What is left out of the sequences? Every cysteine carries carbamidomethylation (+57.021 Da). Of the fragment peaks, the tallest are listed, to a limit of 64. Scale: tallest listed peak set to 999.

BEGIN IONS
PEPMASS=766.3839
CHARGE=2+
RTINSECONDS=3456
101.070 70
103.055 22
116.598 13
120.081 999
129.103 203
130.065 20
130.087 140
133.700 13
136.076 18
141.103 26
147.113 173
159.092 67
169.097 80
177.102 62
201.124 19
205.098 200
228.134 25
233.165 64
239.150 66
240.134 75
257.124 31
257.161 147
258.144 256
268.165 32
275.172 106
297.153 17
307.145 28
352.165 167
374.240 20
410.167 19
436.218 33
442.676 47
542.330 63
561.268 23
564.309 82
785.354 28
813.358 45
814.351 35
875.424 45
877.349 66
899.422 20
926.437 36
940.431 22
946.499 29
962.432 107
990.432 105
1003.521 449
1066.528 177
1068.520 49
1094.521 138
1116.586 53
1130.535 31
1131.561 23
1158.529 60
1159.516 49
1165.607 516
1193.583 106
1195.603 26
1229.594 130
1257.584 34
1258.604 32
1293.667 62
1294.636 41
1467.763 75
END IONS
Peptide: FGFIGGM[Oxidation]EIPAVQK with a sodium ion in place of a proton (+21.982 Da) (unlocalised) (fairly high)
Observed mass: 1530.753 Da
Peak assignments: y1 (147.113), y2 (275.172), y3 (374.240), y5 (542.330), b2 (205.098), b3 (352.165), b8 (877.349), b9 (990.432), b11 (1158.529), b12 (1257.584), y1-H2O (129.103), y1-NH3 (130.087), y2-H2O (257.161), y2-NH3 (258.144), y9-CH4SO (946.499), y10-CH4SO (1003.521), b8-CH4SO (813.358), b9-CH4SO (926.437), b11-CH4SO (1094.521), a2 (177.102), a11 (1130.535), a12 (1229.594), PA-CO internal (141.103), PA internal (169.097), VQ internal (228.134), PAV internal (268.165), immonium Q (101.070), immonium F (120.081)

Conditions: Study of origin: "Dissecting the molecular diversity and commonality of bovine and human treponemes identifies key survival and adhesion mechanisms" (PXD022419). Recorded for this sample: material: cell pellet. The proteins had been digested by trypsin. The instrument was Q Exactive.